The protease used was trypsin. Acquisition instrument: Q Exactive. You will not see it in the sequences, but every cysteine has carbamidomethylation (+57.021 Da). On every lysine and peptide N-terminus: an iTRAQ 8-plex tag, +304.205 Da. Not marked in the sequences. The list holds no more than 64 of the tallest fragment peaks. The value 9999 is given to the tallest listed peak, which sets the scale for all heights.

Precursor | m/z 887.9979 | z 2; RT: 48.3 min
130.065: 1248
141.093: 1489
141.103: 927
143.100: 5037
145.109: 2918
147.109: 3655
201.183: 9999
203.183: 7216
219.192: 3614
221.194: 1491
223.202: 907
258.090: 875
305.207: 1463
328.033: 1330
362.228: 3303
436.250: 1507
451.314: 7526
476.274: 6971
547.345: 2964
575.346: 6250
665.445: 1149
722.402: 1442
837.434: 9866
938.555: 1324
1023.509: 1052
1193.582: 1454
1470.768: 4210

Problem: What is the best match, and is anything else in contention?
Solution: GNVFDWSTIK (prob. 99%)

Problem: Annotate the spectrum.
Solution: 837.43 b5+, 451.31 y1+, 476.27 b2+, 575.35 b3+, 362.23 b1+, 547.35 a3+, 1193.58 b8-H2O+, 722.40 b4+, 938.56 y5+, 665.45 y3+, 1023.51 b6+

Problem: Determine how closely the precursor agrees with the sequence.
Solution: Expected m/z 888.0010; deviation -3.5 ppm.